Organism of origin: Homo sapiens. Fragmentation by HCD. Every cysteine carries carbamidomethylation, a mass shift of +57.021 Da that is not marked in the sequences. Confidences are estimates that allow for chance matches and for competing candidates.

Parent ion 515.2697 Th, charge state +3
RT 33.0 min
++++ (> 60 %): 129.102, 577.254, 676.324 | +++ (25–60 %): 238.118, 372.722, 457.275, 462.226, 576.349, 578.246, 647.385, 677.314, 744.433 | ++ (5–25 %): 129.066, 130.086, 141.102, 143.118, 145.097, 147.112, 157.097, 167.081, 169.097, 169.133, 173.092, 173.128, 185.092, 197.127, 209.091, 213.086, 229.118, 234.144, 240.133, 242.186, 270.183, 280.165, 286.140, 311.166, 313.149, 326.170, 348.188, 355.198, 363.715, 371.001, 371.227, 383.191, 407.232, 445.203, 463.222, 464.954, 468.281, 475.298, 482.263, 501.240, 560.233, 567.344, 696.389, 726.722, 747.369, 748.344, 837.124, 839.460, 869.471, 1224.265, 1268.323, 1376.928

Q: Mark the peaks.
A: 147.11 -> y1 +K, 234.14 -> y2 +S, 348.19 -> y3 +N, 462.23 -> y4 +N, 577.25 -> y5 +D, 676.32 -> y6 +V, 747.37 -> y7 +A, 242.19 -> b2 +LK, 371.23 -> b3 +E, 468.28 -> b4 +P, 567.34 -> b5 +V, 696.39 -> b6 +E, 129.10 -> y1-18, 130.09 -> y1-17, 445.20 -> y4-17, 560.23 -> y5-17, 286.14 -> AVD internal, 326.17 -> EPV internal, 355.20 -> KEP internal

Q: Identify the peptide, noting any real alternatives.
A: LKEPVETAVDNNSK
P(correct): 99%